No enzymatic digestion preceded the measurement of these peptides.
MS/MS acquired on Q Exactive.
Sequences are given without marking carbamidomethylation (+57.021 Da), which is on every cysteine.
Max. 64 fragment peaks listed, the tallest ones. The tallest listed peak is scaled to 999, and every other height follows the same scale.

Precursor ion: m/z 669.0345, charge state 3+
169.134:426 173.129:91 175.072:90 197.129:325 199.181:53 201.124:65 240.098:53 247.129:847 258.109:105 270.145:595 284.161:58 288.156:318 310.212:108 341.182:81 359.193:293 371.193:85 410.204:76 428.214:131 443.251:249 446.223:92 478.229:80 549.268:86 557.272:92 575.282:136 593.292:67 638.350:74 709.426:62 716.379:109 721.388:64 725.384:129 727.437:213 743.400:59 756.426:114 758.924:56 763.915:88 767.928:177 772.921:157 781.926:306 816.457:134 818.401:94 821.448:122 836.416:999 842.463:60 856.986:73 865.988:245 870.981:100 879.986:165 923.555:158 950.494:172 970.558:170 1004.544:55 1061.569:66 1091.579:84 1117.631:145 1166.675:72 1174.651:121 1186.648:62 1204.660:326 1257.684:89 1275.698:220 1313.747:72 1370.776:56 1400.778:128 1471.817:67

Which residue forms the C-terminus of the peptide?
Aspartate, written D.

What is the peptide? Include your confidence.
1) SSIASFKDPKISTSLPVLD (0.95)

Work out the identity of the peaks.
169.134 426 PV-CO internal
173.129 91 SI-CO internal
175.072 90 b2+
197.129 325 PV internal
199.181 53 ?
201.124 65 SI internal
240.098 53 ?
247.129 847 y2+
258.109 105 ?
270.145 595 b3-H2O+
284.161 58 ?
288.156 318 b3+
310.212 108 LPV internal
341.182 81 b4-H2O+
359.193 293 b4+
371.193 85 ?
410.204 76 ?
428.214 131 b5-H2O+
443.251 249 y4+
446.223 92 b5+
478.229 80 SFKD internal
549.268 86 ?
557.272 92 ?
575.282 136 b6-H2O+
593.292 67 b6+
638.350 74 ?
709.426 62 ?
716.379 109 b14-H2O++
721.388 64 b7+
725.384 129 b14++
727.437 213 ?
743.400 59 ?
756.426 114 ?
758.924 56 ?
763.915 88 ?
767.928 177 ?
772.921 157 b15-H2O++
781.926 306 b15++
816.457 134 ?
818.401 94 b8-H2O+
821.448 122 b16-H2O++
836.416 999 b8+
842.463 60 ?
856.986 73 ?
865.988 245 ?
870.981 100 b17-H2O++
879.986 165 b17++
923.555 158 ?
950.494 172 ?
970.558 170 ?
1004.544 55 ?
1061.569 66 b10+
1091.579 84 ?
1117.631 145 ?
1166.675 72 ?
1174.651 121 b11+
1186.648 62 ?
1204.660 326 ?
1257.684 89 ?
1275.698 220 ?
1313.747 72 ?
1370.776 56 ?
1400.778 128 ?
1471.817 67 ?

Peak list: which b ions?
b2, b3, b4, b5, b6, b7, b8, b10, b11, b14, b15 and b17.

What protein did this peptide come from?
Plastin-2 (Lcp1, Q61233, Mus musculus), residues 536 to 554.